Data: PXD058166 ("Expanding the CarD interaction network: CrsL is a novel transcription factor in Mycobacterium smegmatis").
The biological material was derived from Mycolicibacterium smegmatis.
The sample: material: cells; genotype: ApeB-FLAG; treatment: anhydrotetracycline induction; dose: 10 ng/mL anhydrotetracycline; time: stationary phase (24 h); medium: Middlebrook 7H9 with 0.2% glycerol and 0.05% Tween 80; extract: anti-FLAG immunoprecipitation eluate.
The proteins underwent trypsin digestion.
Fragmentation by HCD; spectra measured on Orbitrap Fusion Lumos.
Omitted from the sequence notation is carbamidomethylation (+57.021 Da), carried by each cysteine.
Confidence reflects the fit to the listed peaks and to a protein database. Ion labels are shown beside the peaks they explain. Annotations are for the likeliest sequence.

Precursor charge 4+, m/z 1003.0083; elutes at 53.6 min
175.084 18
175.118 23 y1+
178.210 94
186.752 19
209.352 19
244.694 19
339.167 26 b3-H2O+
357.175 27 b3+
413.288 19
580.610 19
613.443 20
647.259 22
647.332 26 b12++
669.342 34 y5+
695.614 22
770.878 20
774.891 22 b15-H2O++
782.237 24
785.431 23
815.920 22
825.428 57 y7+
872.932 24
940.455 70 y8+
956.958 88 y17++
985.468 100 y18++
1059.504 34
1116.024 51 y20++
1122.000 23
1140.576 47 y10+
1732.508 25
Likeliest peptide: QVELPEPAKETASVSVLNFGPEVSCTVTVDGVQTQHR, probability 90%
Mass error: +3.5 ppm
Bonds covered: 10 of 36
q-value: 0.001
Neutral mass: 4008.004 Da
Residues whose order the peaks leave open: Q1-E3, L4-A12, S13-L17, N18-F19, P21-V27, T28-V29, G31-V32, Q33-H36